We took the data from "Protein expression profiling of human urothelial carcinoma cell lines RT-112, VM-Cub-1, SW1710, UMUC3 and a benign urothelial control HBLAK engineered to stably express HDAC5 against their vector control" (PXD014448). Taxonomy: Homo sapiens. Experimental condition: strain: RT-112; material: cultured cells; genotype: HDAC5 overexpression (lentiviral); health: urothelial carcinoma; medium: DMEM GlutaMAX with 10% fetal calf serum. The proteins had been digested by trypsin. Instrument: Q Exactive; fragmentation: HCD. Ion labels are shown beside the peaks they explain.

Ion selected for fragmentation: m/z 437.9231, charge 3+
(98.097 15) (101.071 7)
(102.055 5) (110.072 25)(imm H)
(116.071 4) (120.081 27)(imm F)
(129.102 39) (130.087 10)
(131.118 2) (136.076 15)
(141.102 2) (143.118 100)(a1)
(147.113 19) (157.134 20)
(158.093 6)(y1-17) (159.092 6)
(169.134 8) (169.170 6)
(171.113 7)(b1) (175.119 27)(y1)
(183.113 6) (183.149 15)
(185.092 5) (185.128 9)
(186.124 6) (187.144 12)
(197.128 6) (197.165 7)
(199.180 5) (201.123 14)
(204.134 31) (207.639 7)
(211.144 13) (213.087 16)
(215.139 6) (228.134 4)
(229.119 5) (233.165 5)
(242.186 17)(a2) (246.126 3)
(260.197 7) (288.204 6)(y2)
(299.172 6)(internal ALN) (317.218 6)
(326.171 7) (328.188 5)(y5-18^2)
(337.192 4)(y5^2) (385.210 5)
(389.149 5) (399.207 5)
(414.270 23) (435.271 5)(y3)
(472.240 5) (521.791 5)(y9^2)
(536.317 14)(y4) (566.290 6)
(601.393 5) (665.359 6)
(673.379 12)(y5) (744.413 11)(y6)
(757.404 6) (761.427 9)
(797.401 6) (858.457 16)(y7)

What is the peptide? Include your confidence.
[Carbamidomethyl]-IVALNAHTFLR (confidence 0.90)

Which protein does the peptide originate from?
RNA 2'-O-methyltransferase FBLL1 (FBLL1, A6NHQ2), residues 257 to 267 (other genes whose proteins hold it: 1).

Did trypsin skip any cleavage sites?
None.

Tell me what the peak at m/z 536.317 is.
The identity of the m/z 536.317 peak is y4: the last 4 residues (TFLR), charge 1+.